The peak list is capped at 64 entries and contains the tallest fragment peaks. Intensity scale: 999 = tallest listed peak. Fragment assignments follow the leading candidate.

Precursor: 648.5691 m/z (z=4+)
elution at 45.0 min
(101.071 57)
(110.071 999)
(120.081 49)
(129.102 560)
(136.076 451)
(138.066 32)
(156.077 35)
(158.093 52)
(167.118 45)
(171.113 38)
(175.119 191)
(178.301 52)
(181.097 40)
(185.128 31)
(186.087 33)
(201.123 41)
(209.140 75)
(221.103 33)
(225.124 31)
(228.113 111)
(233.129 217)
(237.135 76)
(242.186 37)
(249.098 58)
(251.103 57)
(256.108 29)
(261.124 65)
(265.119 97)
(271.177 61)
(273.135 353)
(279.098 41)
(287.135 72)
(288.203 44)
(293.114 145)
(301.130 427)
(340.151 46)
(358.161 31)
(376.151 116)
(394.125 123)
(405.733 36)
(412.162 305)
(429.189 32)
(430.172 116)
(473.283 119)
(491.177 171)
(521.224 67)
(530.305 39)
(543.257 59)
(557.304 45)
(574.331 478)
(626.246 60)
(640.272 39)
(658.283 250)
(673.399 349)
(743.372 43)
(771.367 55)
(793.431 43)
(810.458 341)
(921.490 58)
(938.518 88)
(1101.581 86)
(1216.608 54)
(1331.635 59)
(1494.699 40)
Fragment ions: {"175.12": "y1", "288.20": "y2", "473.28": "y4", "574.33": "y5", "673.40": "y6", "810.46": "y7", "405.73": "y7++", "938.52": "y8", "1101.58": "y9", "1216.61": "y10", "1331.64": "y11", "1494.70": "y12", "301.13": "b2", "430.17": "b3", "543.26": "b4", "658.28": "b5", "771.37": "b6", "158.09": "y1-NH3", "271.18": "y2-NH3", "557.30": "y5-NH3", "793.43": "y7-NH3", "921.49": "y8-NH3", "412.16": "b3-H2O", "640.27": "b5-H2O", "273.14": "a2", "743.37": "a6", "186.09": "int GQ", "201.12": "int VT", "209.14": "int HV-CO", "233.13": "int PY-CO", "237.14": "int HV", "242.19": "int LK", "251.10": "int YD-CO", "261.12": "int PY", "265.12": "int YE-CO", "279.10": "int YD", "287.14": "int TGQ", "293.11": "int YE", "340.15": "int ELD-H2O", "358.16": "int ELD", "376.15": "int PYD", "394.13": "int YDD", "429.19": "int YQH", "491.18": "int PYDD", "521.22": "int YELD", "101.07": "imm(Q)", "110.07": "imm(H)", "136.08": "imm(Y)"}
Putative IDs:
  HYELDLKTPYDDYQHVTGQLR (99%)
Modified residues: none; Molecular formula: C116H171N31O37; Explained intensity: 85%; Bond coverage: 16 of 20; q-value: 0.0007; Measured neutral mass: 2590.247 Da

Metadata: In terms of species, the sample is from Scylla paramamosain. The protein sample was treated with trypsin for digestion. The spectra come from Orbitrap Fusion Lumos, and fragmentation was by HCD.